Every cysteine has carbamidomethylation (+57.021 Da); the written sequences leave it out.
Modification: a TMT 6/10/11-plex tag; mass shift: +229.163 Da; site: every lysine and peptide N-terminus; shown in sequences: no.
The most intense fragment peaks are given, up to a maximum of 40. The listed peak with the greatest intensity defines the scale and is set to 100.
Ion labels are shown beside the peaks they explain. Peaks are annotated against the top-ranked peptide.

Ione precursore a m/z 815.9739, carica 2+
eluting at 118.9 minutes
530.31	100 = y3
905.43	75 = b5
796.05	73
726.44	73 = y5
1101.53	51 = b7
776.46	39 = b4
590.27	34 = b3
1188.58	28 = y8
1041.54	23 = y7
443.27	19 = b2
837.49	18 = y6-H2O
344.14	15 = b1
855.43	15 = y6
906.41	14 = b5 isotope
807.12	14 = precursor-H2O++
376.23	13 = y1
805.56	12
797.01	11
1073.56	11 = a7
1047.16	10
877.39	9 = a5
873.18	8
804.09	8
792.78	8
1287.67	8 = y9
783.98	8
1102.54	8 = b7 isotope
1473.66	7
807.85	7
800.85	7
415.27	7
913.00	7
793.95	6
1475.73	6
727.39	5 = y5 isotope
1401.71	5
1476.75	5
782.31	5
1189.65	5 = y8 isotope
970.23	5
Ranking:
1. NVFWEPVPGK [0.99]
Formula: C73[13C]8H121N15[15N]2O18; Monoisotopic mass: 1629.9285 Da; Error: +2.9 ppm; Explained intensity: 74%; Backbone bonds with an ion: 7 of 9; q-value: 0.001; Protein match: Collagen alpha-1(XII) chain (COL12A1, Q99715); Residues: 1583-1592; Organism: Homo sapiens

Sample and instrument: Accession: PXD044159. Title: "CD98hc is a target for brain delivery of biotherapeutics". The specimen is from Homo sapiens. For digestion, trypsin was used. Acquired on Orbitrap Fusion with CID. Low-resolution MS/MS; allow 0.5 m/z on fragment masses.